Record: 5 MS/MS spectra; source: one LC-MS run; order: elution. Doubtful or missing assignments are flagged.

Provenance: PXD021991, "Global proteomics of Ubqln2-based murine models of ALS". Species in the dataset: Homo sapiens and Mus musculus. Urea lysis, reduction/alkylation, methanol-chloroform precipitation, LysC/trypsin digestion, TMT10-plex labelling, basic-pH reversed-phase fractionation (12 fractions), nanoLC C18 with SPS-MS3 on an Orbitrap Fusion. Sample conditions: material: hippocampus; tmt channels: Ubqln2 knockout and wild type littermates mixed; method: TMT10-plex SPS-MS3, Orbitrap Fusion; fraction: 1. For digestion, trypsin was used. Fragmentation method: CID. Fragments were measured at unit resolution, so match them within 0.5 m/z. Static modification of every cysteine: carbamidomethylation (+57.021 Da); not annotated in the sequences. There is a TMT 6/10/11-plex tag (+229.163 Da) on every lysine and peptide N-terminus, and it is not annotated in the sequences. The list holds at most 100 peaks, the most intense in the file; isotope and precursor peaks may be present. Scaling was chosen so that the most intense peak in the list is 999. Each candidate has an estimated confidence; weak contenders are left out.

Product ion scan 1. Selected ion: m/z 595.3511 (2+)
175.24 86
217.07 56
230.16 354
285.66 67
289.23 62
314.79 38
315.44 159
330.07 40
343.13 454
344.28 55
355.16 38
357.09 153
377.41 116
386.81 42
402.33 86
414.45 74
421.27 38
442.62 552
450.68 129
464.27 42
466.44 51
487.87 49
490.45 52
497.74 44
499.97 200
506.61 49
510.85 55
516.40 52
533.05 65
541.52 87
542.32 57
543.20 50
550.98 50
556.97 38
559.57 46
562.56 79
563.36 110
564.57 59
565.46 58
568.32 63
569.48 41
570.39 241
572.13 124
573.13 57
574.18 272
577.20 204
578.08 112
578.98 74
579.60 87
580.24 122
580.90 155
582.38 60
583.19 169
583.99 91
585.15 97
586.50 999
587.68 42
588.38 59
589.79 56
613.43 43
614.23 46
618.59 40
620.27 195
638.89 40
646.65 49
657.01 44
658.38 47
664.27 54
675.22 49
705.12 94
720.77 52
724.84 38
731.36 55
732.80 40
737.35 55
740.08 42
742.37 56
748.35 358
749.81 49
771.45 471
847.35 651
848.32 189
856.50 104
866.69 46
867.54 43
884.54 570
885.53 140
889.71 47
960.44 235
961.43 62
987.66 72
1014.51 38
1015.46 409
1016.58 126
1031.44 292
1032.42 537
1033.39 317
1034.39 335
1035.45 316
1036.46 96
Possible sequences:
1. LVQSNLMR - 99%
Ion assignments:
586.50 prec-H2O++
847.35 y7+
884.54 b6+
771.45 b5+
343.13 b1+
1015.46 b7+
748.35 y6+
570.39 b3+
620.27 y5+
848.32 y7+ isotope
885.53 b6+ isotope
1016.58 b7+ isotope
856.50 a6+
175.24 y1+
731.36 y6-NH3+

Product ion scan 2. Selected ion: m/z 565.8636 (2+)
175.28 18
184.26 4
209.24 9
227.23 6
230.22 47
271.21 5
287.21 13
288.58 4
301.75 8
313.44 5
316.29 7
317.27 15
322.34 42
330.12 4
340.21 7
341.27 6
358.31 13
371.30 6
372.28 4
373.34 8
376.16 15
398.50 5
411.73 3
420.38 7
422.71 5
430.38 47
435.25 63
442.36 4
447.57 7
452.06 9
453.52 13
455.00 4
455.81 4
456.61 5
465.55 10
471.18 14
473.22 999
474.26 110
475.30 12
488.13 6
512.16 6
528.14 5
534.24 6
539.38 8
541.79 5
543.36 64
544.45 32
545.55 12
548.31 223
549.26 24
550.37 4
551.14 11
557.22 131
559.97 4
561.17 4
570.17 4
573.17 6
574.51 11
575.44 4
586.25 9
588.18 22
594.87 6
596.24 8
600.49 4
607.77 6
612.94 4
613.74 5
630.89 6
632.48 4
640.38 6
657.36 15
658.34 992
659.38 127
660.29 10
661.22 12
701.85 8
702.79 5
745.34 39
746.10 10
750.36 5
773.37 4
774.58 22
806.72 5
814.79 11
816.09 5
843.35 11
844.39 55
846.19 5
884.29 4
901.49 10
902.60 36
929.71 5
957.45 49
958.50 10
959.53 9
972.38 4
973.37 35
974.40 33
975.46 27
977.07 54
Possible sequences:
1. SLRASVLR - 80%
Ion assignments:
557.22 prec-H2O++
430.38 b2+

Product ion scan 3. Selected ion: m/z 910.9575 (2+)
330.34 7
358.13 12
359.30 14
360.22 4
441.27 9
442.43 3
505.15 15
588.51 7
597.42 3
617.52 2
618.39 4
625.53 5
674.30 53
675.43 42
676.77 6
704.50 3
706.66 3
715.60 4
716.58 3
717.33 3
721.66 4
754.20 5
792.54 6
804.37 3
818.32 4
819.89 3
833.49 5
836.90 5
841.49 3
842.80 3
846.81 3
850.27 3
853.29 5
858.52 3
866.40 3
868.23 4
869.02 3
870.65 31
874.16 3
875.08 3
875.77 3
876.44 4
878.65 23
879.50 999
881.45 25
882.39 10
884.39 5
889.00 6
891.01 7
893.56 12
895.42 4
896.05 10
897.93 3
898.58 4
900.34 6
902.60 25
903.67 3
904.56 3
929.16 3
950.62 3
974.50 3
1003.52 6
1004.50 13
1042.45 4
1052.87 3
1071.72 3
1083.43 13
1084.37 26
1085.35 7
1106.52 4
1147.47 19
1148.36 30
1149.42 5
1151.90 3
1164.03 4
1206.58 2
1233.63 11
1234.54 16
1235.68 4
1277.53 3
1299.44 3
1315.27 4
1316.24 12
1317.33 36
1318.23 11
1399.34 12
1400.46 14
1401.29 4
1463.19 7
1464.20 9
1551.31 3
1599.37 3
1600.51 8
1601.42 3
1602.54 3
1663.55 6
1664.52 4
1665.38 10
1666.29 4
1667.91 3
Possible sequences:
1. QM(+15.99)PSESLEPAFSPR - 90%
Ion assignments:
674.30 y6+
902.60 prec-NH3++

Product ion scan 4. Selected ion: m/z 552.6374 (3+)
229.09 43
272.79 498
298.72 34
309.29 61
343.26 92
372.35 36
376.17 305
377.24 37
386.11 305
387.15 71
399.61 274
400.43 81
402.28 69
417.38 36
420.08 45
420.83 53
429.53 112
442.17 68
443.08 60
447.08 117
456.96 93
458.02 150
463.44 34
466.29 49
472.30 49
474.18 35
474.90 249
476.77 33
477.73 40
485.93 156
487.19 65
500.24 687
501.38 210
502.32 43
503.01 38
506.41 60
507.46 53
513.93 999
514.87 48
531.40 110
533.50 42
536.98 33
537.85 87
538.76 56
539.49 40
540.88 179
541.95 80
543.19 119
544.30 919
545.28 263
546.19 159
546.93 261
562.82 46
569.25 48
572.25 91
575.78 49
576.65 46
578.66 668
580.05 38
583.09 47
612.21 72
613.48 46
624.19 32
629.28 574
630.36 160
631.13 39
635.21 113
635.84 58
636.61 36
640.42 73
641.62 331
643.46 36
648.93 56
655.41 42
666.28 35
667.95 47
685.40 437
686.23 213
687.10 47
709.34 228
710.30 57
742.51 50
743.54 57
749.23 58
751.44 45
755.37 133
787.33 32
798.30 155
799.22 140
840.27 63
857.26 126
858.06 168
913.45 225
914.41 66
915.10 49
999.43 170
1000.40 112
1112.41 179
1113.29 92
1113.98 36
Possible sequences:
1. GVEGLIDIENPNR as its M+1 isotope - 90%
2. AAPCNDLHATK - 5%
Ion assignments (first sequence):
513.93 b8++
544.30 a4+
500.24 y4+
578.66 b9++
629.28 y5+
685.40 b5+
386.11 y3+
399.61 b6++
913.45 b7+
686.23 b5+ isotope
501.38 y4+ isotope
630.36 y5+ isotope
485.93 y8++
857.26 y7+
635.21 y11++ or b10++
429.53 y7++
572.25 b4+
612.21 y5-NH3+
387.15 y3+ isotope
914.41 b7+ isotope

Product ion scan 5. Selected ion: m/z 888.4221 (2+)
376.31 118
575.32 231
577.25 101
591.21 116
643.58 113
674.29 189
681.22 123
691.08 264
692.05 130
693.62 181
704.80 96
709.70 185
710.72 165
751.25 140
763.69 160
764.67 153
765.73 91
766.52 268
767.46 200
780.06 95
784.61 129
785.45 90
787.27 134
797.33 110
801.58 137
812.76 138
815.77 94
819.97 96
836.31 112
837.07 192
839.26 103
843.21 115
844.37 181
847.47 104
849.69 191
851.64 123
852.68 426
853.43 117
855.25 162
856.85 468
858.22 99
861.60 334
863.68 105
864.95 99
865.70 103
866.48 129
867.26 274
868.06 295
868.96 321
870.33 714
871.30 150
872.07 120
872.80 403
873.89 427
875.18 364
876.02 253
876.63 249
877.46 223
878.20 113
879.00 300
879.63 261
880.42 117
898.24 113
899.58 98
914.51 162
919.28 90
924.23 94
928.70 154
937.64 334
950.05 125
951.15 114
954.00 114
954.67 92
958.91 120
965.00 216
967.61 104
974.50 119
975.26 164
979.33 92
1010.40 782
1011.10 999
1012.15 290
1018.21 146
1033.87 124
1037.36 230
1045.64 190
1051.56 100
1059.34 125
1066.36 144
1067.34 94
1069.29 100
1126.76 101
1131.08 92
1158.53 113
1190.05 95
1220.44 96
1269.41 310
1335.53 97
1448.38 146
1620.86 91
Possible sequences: no peptide assigned